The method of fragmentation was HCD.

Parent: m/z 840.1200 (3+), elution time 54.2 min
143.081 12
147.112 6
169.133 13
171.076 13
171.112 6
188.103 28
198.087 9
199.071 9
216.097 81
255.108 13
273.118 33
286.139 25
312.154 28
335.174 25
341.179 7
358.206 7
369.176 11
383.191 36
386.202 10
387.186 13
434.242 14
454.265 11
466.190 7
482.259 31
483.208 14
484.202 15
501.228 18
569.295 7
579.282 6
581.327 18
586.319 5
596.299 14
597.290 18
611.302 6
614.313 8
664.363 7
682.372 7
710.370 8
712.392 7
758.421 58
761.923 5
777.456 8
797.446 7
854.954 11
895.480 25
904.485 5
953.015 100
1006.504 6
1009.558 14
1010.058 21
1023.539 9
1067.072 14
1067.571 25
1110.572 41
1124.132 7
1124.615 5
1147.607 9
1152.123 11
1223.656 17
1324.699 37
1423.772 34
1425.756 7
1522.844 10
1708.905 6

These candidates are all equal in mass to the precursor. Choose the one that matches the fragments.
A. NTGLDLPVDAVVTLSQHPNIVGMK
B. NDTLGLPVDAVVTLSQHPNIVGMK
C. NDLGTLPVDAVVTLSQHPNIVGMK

A, namely NTGLDLPVDAVVTLSQHPNIVGMK.

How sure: 0.90
Labelled peaks:
y18(2+) 953.02
b2 216.10
y7 758.42
y10 1110.57
y12 1324.70
internal-PVDA 383.19
y13 1423.77
b3 273.12
internal-PVDAV 482.26
a2 188.10
internal-PVD 312.15
y8 895.48
internal-GLD 286.14
y3 335.17
y20(2+)+i 1067.57
y19(2+)+i 1010.06
b5 501.23
b6-NH3 597.29
internal-PVDAVV 581.33
y11 1223.66
b5-NH3 484.20
y20(2+) 1067.07
b6-H2O 596.30
y4 434.24
y19(2+) 1009.56
b3-H2O 255.11
internal-TGLD 387.19
y22(2+) 1152.12
b4-NH3 369.18
y16(2+) 854.95
b4 386.20
y14 1522.84
b2-NH3 199.07
y9 1023.54
b2-H2O 198.09
b6 614.31
y15(2+) 797.45
a4 358.21
y13(2+) 712.39
y1 147.11
y9-NH3 1006.50
internal-GL 171.11
y16 1708.91
y17(2+) 904.49
a6 586.32
y14(2+) 761.92